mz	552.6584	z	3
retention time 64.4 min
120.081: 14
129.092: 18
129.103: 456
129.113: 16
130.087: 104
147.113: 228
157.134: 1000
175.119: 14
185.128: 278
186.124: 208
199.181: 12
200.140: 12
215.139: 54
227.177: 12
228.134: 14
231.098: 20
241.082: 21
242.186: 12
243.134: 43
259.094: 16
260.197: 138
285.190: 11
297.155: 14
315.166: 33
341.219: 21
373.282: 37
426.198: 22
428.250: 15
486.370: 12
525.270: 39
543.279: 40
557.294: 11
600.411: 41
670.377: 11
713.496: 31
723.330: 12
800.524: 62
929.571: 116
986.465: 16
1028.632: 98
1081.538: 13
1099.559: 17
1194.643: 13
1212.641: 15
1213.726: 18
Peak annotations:
  147.113 y1 +K
  260.197 y2 +I
  373.282 y3 +I
  486.370 y4 +L
  600.411 y5 +N
  713.496 y6 +L
  800.524 y7 +S
  929.571 y8 +E
  1028.632 y9 +V
  185.128 b2 +AL
  129.103 y1-H2O
  130.087 y1-NH3
  242.186 y2-H2O
  157.134 a2
  186.124 int(GK)
  199.181 int(LI-CO)
  200.140 int(LN-CO)
  215.139 int(LE-CO)
  227.177 int(LI)
  228.134 int(LN)
  231.098 int(EE-CO)
  241.082 int(EE-H2O)
  243.134 int(LE)
  259.094 int(EE)
  285.190 int(GKV)
  297.155 int(EGK-H2O)
  315.166 int(EGK)
  341.219 int(LNL)
  428.250 int(SLNL)
Proposed peptides:
- ALEEGKVESLNLIIK 99%
PTMs: none | Formula: C74H130N18O24 | Theoretical neutral mass: 1654.9505 Da | Error: +1.7 ppm | Share of listed intensity explained: 92% | Cleavages seen: 10 of 14 | Order not shown by the fragments: A1-L2, E3-K6

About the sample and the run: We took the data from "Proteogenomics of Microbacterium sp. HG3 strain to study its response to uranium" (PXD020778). This sample is of Microbacterium sp. origin. Sample conditions: strain: HG3. Proteins were digested with trypsin. Data acquired on Q Exactive HF.